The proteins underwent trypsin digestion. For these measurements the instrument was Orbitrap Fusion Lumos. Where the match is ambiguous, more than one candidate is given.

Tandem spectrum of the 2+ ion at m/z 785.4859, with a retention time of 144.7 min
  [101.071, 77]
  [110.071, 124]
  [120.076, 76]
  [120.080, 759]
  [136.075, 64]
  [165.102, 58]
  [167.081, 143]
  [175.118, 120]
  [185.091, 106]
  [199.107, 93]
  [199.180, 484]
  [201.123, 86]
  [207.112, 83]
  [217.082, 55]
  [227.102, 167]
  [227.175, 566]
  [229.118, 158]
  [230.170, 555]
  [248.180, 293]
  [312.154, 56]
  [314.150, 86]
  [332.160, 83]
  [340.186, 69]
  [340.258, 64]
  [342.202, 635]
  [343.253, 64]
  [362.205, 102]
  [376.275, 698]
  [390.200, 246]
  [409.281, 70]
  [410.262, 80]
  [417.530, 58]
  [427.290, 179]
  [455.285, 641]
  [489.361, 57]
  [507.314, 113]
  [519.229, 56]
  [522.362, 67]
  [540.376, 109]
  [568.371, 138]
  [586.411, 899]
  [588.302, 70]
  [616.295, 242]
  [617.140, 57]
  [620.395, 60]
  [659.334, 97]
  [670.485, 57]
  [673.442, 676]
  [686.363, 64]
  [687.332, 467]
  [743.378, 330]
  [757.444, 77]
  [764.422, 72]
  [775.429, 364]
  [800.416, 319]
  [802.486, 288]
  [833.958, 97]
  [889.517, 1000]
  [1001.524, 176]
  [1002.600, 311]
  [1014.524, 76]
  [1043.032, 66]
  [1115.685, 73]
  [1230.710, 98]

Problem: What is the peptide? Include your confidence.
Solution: IILDLISESPIK[TMT6plex] (confidence 99%)

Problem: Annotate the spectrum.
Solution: int(SP-H2O) at 167.081 | int(SP) at 185.091 | a2 at 199.180 | int(IS) at 201.123 | int(SE) at 217.082 | b2 at 227.175 | int(LD) at 229.118 | intact tag at 230.170 | b3 at 340.258 | int(ILD) at 342.202 | y1 at 376.275 | a4 at 427.290 | b4 at 455.285 | y2 at 489.361 | a5 at 540.376 | b5 at 568.371 | y3 at 586.411 | y4 at 673.442 | y5 at 802.486 | y6 at 889.517 | y7 at 1002.600 | y8 at 1115.685 | y9 at 1230.710

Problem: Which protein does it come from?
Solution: Heterogeneous nuclear ribonucleoprotein K (HNRNPK, A0ABI7WK84), residues 208 to 219.

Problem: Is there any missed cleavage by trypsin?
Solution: No, none.

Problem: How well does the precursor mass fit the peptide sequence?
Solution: The theoretical value, m/z 785.4869, yields a relative error of -1.2 ppm.

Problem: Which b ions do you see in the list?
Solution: b2, b3, b4 and b5.